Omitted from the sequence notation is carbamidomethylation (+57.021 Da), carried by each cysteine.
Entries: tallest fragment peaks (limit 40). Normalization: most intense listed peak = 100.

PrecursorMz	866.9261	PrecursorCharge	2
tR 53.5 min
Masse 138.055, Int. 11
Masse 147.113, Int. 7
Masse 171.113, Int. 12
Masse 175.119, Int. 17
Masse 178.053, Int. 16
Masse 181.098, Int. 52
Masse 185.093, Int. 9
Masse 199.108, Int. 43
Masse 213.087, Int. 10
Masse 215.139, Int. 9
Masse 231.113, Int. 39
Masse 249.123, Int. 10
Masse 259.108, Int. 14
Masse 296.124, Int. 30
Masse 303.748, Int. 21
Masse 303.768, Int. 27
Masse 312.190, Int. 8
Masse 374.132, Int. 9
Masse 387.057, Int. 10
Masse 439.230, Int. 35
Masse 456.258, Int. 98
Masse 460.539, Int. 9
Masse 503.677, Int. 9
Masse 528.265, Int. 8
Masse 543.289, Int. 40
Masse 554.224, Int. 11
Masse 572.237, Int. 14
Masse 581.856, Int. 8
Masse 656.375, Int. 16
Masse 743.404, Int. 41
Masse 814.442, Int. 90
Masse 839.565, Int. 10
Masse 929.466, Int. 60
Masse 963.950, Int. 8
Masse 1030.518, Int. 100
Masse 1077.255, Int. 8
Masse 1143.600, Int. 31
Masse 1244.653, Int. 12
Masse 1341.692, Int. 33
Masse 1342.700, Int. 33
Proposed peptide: EFDPTITDASLSPPSR
P(correct): 0.99
Calculated mass: 1731.8315 Da | Precursor mass error: +3.5 ppm | Intensity explained: 78% | Cleavages seen: 11 of 15 | Species: Equus caballus | Observed mass: 1731.838 Da | Residues the ladder does not order: E1-D3, P13-S15
Matched peaks:
Masse 138.055, Int. 11 (unknown)
Masse 147.113, Int. 7 (unknown)
Masse 171.113, Int. 12 (internal-PT-CO)
Masse 175.119, Int. 17 (y1)
Masse 178.053, Int. 16 (unknown)
Masse 181.098, Int. 52 (internal-PT-H2O)
Masse 185.093, Int. 9 (internal-SP)
Masse 199.108, Int. 43 (internal-PT)
Masse 213.087, Int. 10 (internal-DP)
Masse 215.139, Int. 9 (internal-TI)
Masse 231.113, Int. 39 (unknown)
Masse 249.123, Int. 10 (a2)
Masse 259.108, Int. 14 (b2-H2O)
Masse 296.124, Int. 30 (unknown)
Masse 303.748, Int. 21 (unknown)
Masse 303.768, Int. 27 (unknown)
Masse 312.190, Int. 8 (internal-PTI)
Masse 374.132, Int. 9 (b3-H2O)
Masse 387.057, Int. 10 (unknown)
Masse 439.230, Int. 35 (y4-NH3)
Masse 456.258, Int. 98 (y4)
Masse 460.539, Int. 9 (unknown)
Masse 503.677, Int. 9 (unknown)
Masse 528.265, Int. 8 (internal-PTITD)
Masse 543.289, Int. 40 (y5)
Masse 554.224, Int. 11 (unknown)
Masse 572.237, Int. 14 (b5-H2O)
Masse 581.856, Int. 8 (unknown)
Masse 656.375, Int. 16 (y6)
Masse 743.404, Int. 41 (y7)
Masse 814.442, Int. 90 (y8)
Masse 839.565, Int. 10 (unknown)
Masse 929.466, Int. 60 (y9)
Masse 963.950, Int. 8 (unknown)
Masse 1030.518, Int. 100 (y10)
Masse 1077.255, Int. 8 (unknown)
Masse 1143.600, Int. 31 (y11)
Masse 1244.653, Int. 12 (y12)
Masse 1341.692, Int. 33 (y13)
Masse 1342.700, Int. 33 (y13 isotope)

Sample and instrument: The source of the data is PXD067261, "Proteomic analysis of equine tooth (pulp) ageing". Organism(s): Equus caballus. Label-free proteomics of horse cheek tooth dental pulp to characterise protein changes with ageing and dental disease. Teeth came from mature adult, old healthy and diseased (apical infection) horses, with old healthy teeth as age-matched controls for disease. Recorded for this sample: material: dental pulp of cheek tooth; extract: guanidine hydrochloride extract. The protease used was trypsin. Instrument used: Q Exactive HF.